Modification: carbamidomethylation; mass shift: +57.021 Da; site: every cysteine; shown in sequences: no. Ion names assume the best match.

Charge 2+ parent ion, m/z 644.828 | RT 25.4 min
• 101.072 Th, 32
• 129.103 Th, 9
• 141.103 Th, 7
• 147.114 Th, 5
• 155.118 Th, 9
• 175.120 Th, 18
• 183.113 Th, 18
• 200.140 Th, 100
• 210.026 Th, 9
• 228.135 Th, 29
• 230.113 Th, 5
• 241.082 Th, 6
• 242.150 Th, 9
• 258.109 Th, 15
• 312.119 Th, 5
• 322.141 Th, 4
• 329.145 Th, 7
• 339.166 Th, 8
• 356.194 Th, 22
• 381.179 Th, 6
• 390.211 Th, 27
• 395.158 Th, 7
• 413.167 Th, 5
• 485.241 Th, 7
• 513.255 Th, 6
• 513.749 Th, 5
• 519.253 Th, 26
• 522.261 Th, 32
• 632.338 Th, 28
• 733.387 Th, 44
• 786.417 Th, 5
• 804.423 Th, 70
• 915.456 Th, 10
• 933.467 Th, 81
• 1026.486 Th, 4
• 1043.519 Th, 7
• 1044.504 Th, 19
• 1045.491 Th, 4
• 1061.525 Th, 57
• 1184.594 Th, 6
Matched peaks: 101.07 immonium Q | 175.12 y1 | 200.14 a2 | 228.14 b2 | 230.11 internal QE-28 | 242.15 internal LQ | 258.11 internal QE | 329.15 internal QEA | 339.17 b3-17 | 356.19 b3 | 390.21 y3 | 485.24 b4 | 519.25 y4 | 522.26 y9-18^2+ | 632.34 y5 | 733.39 y6 | 786.42 y7-18 | 804.42 y7 | 915.46 y8-18 | 933.47 y8 | 1043.52 y9-18 | 1044.50 y9-17 | 1061.53 y9
Possible identities:
* NLQEATLESQR [99%]
Modified residues: none | Theoretical neutral mass: 1287.6419 Da | Bonds covered: 8 of 10 | From protein: Pre-mRNA-splicing factor SYF2 (FUG_LOCUS103948, A0A2H3FMU8) | Position in protein: 51-61 | Protein's organism: Gibberella zeae

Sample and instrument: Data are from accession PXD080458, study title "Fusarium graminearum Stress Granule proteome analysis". The biological material was derived from Fusarium graminearum. Sample details: extract: stress granule-enriched fraction. Digestion enzyme: trypsin. Acquired on Q Exactive.